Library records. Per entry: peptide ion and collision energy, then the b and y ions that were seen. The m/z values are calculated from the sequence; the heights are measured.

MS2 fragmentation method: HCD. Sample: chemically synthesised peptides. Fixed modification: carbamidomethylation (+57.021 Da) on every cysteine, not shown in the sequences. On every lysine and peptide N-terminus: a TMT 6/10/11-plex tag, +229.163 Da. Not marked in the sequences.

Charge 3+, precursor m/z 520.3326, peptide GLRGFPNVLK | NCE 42
278.692 19 b3²⁺
287.192 8 b1
307.203 13 b4²⁺
376.276 100 y1
380.737 9 b5²⁺
400.276 18 b2
429.263 10 b6²⁺
486.285 56 b7²⁺
489.360 87 y2
502.311 2 y7²⁺
535.819 20 b8²⁺
556.377 4 b3
580.361 2 y8²⁺
588.428 23 y3
592.361 7 b9²⁺
613.398 2 b4
760.467 3 b5
799.524 19 y5
857.519 1 b6
946.592 1 y6
971.562 13 b7
1003.614 3 y7
1070.631 4 b8
1183.715 3 b9

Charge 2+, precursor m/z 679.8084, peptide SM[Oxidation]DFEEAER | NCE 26
175.119 44 y1
317.202 4 b1
375.199 49 y3
504.241 30 y4
579.265 77 b3
780.352 100 y6
855.376 29 b5
984.418 37 b6
1042.415 4 y8
1055.455 13 b7
1184.498 41 b8

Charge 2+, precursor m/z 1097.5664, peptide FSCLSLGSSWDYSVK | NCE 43
376.276 100 y1
377.239 56 b1
464.271 43 b2
475.344 27 y2
562.376 27 y3
624.301 70 b3
725.440 31 y4
737.385 34 b4
824.417 42 b5
840.466 7 y5
937.501 10 b6
994.523 10 b7
1026.546 3 y6
1081.555 6 b8
1113.578 2 y7
1168.587 2 b9
1200.610 1 y8
1257.631 2 y9
1469.693 3 b11

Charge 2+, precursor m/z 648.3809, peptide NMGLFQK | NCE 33
344.213 100 b1
376.276 73 y1
475.254 58 b2
504.334 56 y2
532.275 45 b3
645.359 74 b4
651.403 90 y3
764.487 18 y4
792.428 41 b5
821.508 66 y5
920.486 31 b6
952.549 42 y6

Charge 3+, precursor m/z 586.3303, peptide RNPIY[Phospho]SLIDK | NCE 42
193.639 12 b1²⁺
250.661 19 b2²⁺
299.187 20 b3²⁺
355.729 50 b4²⁺
376.276 100 y1
386.271 15 b1
477.244 60 b5²⁺
491.303 73 y2
500.314 12 b2
520.760 40 b6²⁺
577.302 9 b7²⁺
597.367 2 b3
604.387 47 y3
629.338 3 y8²⁺
633.844 2 b8²⁺
691.358 10 b9²⁺
710.451 5 b4
717.471 12 y4
804.503 16 y5
953.481 1 b5
1040.513 4 b6
1047.532 6 y6
1153.597 3 b7
1257.669 2 y8

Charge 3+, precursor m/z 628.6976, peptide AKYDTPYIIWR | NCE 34
175.119 20 y1
301.207 4 b1
329.736 4 b2²⁺
361.198 2 y2
411.268 4 b3²⁺
424.245 1 y6²⁺
468.781 100 b4²⁺
474.282 4 y3
519.305 16 b5²⁺
587.366 3 y4
649.363 34 b7²⁺
705.905 31 b8²⁺
750.430 3 y5
762.447 14 b9²⁺
792.443 4 y10²⁺
847.482 13 y6
855.487 5 b10²⁺
936.555 1 b4
948.530 25 y7
1037.603 1 b5
1063.557 2 y8

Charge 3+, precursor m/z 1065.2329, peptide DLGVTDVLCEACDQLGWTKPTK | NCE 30
345.197 30 b1
376.276 36 y1
458.281 21 b2
466.321 14 y4²⁺
515.303 16 b3
516.845 23 y5²⁺
574.376 100 y3
609.884 21 y6²⁺
614.371 29 b4
638.395 30 y7²⁺
694.937 12 y8²⁺
715.419 14 b5
758.966 71 y9²⁺
816.480 18 y10²⁺
830.446 76 b6
896.495 11 y11²⁺
929.514 51 b7
931.634 16 y4
932.014 21 y12²⁺
996.535 13 y13²⁺
1032.682 31 y5
1042.598 54 b8
1076.550 20 y14²⁺
1133.092 23 y15²⁺
1182.626 33 y16²⁺
1202.629 17 b9
1218.761 14 y6
1275.782 55 y7
1290.664 32 y18²⁺
1310.661 51 b19²⁺
1331.671 25 b10
1368.709 17 y20²⁺
1388.867 16 y8
1402.708 24 b11
1516.925 9 y9
1677.766 23 b13
1805.825 9 b14

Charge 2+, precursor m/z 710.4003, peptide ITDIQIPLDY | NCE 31
182.081 2 y1
297.108 6 y2
343.254 3 b1
410.192 2 y3
444.302 1 b2
507.245 41 y4
559.329 19 b3
620.329 3 y5
672.413 17 b4
800.472 100 b5
913.556 79 b6
1123.692 2 b8
1238.719 2 b9